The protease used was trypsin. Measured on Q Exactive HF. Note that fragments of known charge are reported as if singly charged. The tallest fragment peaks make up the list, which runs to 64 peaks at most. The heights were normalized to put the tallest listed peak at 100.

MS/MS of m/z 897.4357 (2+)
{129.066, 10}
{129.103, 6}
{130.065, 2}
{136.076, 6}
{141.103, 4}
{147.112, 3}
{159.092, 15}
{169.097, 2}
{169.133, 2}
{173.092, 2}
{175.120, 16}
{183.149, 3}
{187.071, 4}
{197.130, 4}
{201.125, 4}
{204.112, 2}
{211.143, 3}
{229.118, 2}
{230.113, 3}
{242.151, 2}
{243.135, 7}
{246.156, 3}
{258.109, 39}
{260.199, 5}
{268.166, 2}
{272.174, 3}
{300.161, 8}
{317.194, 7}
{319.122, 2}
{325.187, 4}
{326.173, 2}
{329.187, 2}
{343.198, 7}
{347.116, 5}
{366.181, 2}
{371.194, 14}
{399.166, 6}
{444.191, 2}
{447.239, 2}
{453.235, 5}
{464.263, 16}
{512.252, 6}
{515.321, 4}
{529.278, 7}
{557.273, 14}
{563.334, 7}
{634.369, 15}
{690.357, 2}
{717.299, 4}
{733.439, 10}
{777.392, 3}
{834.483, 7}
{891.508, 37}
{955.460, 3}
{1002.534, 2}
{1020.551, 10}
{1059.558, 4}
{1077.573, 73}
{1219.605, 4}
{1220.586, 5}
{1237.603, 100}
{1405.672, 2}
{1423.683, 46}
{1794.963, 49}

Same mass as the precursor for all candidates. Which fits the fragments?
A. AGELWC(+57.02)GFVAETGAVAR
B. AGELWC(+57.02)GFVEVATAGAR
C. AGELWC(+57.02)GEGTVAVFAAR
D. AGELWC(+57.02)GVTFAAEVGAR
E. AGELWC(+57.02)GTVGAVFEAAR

Choice C (AGELWC(+57.02)GEGTVAVFAAR).

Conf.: near certain, 99%
Assigned peaks: 175.12 -> y1+, 246.16 -> y2+, 317.19 -> y3+, 464.26 -> y4+, 563.33 -> y5+, 634.37 -> y6+, 733.44 -> y7+, 834.48 -> y8+, 891.51 -> y9+, 1020.55 -> y10+, 1077.57 -> y11+, 1237.60 -> y12+, 1423.68 -> y13+, 129.07 -> b2+, 258.11 -> b3+, 371.19 -> b4+, 557.27 -> b5+, 717.30 -> b6+, 447.24 -> y4-NH3+, 1002.53 -> y10-H2O+, 1059.56 -> y11-H2O+, 1220.59 -> y12-NH3+, 1405.67 -> y13-H2O+, 230.11 -> a3+, 343.20 -> a4+, 529.28 -> a5+, 187.07 -> GE internal, 201.13 -> TV internal, 243.14 -> EL internal, 319.12 -> WC(+57.02)-CO internal, 347.12 -> WC(+57.02) internal, 159.09 -> Imm-W